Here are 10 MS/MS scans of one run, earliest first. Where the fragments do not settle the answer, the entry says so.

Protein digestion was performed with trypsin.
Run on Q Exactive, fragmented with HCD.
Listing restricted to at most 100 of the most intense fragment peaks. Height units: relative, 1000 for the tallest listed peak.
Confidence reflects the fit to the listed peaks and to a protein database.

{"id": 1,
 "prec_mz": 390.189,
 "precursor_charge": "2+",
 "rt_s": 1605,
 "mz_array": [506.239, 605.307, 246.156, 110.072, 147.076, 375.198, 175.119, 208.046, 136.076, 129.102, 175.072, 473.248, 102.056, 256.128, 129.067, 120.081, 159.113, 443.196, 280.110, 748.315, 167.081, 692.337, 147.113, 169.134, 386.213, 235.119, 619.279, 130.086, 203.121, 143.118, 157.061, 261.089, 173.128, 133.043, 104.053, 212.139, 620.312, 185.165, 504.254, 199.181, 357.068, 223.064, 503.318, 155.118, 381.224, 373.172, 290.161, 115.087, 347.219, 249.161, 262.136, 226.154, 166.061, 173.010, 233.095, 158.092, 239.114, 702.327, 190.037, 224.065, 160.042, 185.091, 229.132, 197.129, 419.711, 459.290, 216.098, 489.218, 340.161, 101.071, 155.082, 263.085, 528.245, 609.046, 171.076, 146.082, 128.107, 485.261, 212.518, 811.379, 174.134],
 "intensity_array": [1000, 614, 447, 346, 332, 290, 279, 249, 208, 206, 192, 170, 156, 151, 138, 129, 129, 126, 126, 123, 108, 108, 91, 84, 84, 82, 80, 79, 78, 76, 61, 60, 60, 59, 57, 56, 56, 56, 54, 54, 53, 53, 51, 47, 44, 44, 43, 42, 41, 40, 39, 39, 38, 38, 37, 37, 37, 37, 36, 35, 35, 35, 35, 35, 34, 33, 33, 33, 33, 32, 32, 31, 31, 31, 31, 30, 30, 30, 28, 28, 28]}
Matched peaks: 102.06 = Imm-E, 104.05 = Imm-M, 147.08 = a2, 157.06 = b2-H2O, 158.09 = y1-NH3, 175.07 = b2, 175.12 = y1, 229.13 = y2-NH3, 233.10 = int(ME-CO), 246.16 = y2, 256.13 = b3-H2O, 261.09 = int(ME), 375.20 = y3, 489.22 = y4-NH3, 506.24 = y4, 605.31 = y5, 692.34 = y6
First choice: SSVMEAR (prob. 0.98)
Molecular formula: C30H54N10O12S
Order not fixed by the main ion series: none

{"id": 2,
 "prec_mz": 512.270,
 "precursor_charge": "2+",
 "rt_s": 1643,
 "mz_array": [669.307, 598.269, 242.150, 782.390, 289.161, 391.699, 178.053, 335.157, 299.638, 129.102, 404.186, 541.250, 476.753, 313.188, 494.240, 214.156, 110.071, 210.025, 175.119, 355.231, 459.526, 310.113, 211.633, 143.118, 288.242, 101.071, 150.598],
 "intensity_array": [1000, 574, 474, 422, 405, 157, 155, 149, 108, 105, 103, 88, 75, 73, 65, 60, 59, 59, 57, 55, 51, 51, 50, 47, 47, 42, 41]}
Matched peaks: 101.07 = a2, 110.07 = Imm-H, 175.12 = y1, 214.16 = a3, 242.15 = b3, 289.16 = y2, 299.64 = y5^2, 310.11 = int(GHD), 335.16 = y6^2, 355.23 = b4, 391.70 = y7^2, 404.19 = y3, 476.75 = y9^2, 541.25 = y4, 598.27 = y5, 669.31 = y6, 782.39 = y7
First choice: AGILAGHDNR (prob. 0.99)
Molecular formula: C42H70N16O14
Order not fixed by the main ion series: G2-I3

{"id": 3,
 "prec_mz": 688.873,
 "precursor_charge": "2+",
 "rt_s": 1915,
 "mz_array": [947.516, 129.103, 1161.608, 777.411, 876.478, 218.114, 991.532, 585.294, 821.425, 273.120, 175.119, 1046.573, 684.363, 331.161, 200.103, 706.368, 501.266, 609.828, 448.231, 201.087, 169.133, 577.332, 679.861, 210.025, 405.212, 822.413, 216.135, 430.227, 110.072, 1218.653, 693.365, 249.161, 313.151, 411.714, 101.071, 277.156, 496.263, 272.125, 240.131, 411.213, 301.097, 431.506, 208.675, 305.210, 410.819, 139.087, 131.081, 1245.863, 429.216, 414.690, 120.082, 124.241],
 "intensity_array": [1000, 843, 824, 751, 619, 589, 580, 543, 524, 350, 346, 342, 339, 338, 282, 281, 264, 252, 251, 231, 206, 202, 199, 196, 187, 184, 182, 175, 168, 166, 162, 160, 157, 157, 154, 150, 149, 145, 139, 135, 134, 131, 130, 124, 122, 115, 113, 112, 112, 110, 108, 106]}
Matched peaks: 175.12 = y1, 216.14 = b2, 313.15 = b3-H2O, 331.16 = b3, 430.23 = b4, 501.27 = b5, 577.33 = y5, 679.86 = parent-H2O^2, 706.37 = y6, 777.41 = y7, 876.48 = y8, 947.52 = y9, 1046.57 = y10, 1161.61 = y11
First choice: SKDVAVAETSLTR (prob. 0.99)
Molecular formula: C57H101N17O22
Order not fixed by the main ion series: S1-K2, T9-T12

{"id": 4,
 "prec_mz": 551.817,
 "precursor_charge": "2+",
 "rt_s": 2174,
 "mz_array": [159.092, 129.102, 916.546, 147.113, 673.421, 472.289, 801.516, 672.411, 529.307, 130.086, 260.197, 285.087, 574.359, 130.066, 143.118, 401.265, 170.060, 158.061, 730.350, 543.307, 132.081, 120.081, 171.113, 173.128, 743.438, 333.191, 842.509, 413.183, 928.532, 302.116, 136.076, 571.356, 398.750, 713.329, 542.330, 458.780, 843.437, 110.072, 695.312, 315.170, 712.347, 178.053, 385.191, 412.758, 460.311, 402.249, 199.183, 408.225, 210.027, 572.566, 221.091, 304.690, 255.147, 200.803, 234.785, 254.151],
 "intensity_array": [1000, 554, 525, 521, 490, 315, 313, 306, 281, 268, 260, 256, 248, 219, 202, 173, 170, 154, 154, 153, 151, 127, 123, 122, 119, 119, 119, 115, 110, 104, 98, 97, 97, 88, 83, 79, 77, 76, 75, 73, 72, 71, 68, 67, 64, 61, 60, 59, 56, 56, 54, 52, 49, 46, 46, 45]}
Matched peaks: 129.10 = y1-H2O, 130.09 = y1-NH3, 147.11 = y1, 159.09 = Imm-W, 260.20 = y2, 302.12 = b2, 401.27 = y7^2, 413.18 = b3-NH3, 458.78 = y8^2, 460.31 = y4, 543.31 = parent-NH3^2, 574.36 = y5, 673.42 = y6, 712.35 = b6-H2O, 713.33 = b6-NH3, 730.35 = b6, 801.52 = y7, 843.44 = b7, 916.55 = y8
First choice: WDKVNSIIK (prob. 0.99)
Molecular formula: C51H83N13O14
Order not fixed by the main ion series: none

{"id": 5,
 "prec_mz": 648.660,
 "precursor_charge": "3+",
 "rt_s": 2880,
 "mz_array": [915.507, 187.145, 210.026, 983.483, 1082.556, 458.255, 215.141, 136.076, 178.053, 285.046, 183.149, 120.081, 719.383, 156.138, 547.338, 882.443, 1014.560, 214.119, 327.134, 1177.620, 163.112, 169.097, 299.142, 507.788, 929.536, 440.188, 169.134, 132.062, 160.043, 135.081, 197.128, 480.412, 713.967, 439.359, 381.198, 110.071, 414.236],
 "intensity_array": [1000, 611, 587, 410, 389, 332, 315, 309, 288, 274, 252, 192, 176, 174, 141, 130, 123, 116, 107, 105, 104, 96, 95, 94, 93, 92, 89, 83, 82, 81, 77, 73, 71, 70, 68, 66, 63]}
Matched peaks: 120.08 = Imm-F, 136.08 = Imm-Y, 214.12 = b2, 458.26 = y8^2, 507.79 = y9^2, 547.34 = y4, 719.38 = y6, 915.51 = y8, 1014.56 = y9, 1177.62 = y10
First choice: VNNFEYYVPVGDKFPR (prob. 0.90)
Molecular formula: C92H130N22O25
Order not fixed by the main ion series: V1-N2, N3-Y6, P9-V10, G11-D12, K13-R16

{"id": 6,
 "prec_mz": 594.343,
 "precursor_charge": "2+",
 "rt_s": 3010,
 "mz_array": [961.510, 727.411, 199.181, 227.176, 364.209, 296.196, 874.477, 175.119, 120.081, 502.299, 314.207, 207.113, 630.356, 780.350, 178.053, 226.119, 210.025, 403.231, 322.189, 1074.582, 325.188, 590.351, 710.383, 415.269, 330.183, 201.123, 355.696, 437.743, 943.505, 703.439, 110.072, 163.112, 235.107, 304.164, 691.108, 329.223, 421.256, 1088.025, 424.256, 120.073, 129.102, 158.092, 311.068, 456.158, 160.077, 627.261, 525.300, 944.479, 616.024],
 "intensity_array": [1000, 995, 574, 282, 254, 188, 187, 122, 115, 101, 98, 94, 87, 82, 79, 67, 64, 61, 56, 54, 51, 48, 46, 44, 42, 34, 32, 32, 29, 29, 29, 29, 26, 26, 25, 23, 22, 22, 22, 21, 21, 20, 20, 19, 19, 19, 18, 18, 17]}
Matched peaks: 120.08 = Imm-F, 158.09 = y1-NH3, 175.12 = y1, 199.18 = a2, 201.12 = int(LS), 207.11 = int(SF-CO), 226.12 = int(PQ), 227.18 = b2, 235.11 = int(SF), 296.20 = b3-H2O, 304.16 = y2, 314.21 = b3, 325.19 = int(PQV), 355.70 = y6-NH3^2, 364.21 = y6^2, 403.23 = y3, 424.26 = int(PQVV), 437.74 = y7^2, 502.30 = y4, 630.36 = y5, 710.38 = y6-NH3, 727.41 = y6, 874.48 = y7, 943.51 = y8-H2O, 944.48 = y8-NH3, 961.51 = y8
First choice: LLSFPQVVER (prob. 0.99)
Molecular formula: C55H90N14O15
Order not fixed by the main ion series: none

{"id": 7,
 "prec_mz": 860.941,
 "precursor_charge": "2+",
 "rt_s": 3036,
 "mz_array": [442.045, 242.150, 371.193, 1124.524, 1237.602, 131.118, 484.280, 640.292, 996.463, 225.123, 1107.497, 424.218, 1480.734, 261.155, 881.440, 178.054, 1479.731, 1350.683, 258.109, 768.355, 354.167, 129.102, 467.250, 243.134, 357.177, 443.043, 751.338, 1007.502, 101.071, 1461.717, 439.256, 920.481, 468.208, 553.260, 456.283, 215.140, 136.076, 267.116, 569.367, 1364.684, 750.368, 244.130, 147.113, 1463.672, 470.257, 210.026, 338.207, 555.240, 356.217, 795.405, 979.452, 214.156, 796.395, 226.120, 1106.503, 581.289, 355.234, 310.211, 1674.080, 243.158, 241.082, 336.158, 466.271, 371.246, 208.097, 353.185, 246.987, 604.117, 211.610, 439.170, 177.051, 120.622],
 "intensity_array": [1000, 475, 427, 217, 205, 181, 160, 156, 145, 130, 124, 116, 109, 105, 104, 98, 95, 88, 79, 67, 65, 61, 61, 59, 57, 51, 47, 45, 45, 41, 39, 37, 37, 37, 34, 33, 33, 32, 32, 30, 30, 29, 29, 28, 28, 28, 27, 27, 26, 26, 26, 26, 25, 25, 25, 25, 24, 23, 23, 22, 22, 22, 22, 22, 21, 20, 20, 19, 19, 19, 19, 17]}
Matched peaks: 101.07 = Imm-Q, 129.10 = y1-H2O, 136.08 = Imm-Y, 147.11 = y1, 214.16 = a2, 215.14 = int(EL-CO), 225.12 = b2-NH3, 242.15 = b2, 243.13 = int(EL), 244.13 = y2-NH3, 258.11 = int(QE), 261.16 = y2, 338.21 = int(ELI-H2O), 353.19 = b3-H2O, 354.17 = b3-NH3, 355.23 = int(LIQ), 356.22 = int(ELI), 357.18 = int(IQD), 371.19 = b3, 424.22 = y3, 456.28 = a4, 466.27 = b4-H2O, 467.25 = b4-NH3, 484.28 = b4, 553.26 = y4, 640.29 = y5, 768.36 = y6, 881.44 = y7, 996.46 = y8, 1106.50 = y9-H2O, 1107.50 = y9-NH3, 1124.52 = y9, 1237.60 = y10, 1350.68 = y11, 1461.72 = y12-H2O, 1479.73 = y12, 1480.73 = y12 13C
First choice: LQELIQDLQSEYNK (prob. 0.99)
Molecular formula: C75H121N19O27
Order not fixed by the main ion series: L1-Q2

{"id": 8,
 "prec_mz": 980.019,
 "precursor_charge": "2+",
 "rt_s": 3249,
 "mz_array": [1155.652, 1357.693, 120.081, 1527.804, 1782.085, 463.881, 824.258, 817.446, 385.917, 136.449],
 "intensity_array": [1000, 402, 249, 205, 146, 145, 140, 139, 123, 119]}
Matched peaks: 120.08 = Imm-F, 817.45 = y7, 1155.65 = y10, 1357.69 = y12, 1527.80 = y14
First choice: GVFQGISDPQINSLSQLR (prob. 0.60)

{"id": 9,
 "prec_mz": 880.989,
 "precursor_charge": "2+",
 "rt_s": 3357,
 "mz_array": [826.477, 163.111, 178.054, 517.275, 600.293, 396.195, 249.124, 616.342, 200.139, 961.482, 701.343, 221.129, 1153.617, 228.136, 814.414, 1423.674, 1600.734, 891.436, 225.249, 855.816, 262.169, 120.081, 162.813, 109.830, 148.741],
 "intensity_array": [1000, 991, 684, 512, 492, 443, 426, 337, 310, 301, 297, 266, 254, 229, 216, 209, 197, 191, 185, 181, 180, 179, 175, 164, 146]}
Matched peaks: 120.08 = Imm-F, 221.13 = a2, 249.12 = b2, 396.20 = b3, 517.28 = y4, 616.34 = y5, 826.48 = y7
First choice: TFFLVNNVPLVNQQK (prob. 0.90)
Molecular formula: C82H129N21O22
Order not fixed by the main ion series: T1-F2, L4-V8, P9-L10, N12-K15

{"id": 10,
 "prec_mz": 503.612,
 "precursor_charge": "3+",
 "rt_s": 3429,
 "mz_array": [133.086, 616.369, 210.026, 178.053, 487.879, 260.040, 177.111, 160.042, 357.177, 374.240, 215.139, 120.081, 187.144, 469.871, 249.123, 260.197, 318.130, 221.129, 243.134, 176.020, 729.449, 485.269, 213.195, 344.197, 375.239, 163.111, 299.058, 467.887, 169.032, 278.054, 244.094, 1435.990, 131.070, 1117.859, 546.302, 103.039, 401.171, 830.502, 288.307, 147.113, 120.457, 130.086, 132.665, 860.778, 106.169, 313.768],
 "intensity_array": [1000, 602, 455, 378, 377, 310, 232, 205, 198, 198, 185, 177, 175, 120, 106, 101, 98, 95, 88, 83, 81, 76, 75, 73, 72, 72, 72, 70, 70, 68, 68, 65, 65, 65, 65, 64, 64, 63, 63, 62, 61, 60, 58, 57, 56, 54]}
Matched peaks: 120.08 = Imm-F, 130.09 = y1-NH3, 147.11 = y1, 187.14 = a2, 215.14 = b2, 260.20 = y2, 318.13 = int(TTD), 344.20 = b3-H2O, 357.18 = int(LEN), 374.24 = y3, 485.27 = y4-H2O, 616.37 = y5, 729.45 = y6, 830.50 = y7
First choice: ITFTTDTILENLK (prob. 0.99)
Molecular formula: C68H113N15O23
Order not fixed by the main ion series: I1-T2, F3-D6, L9-E10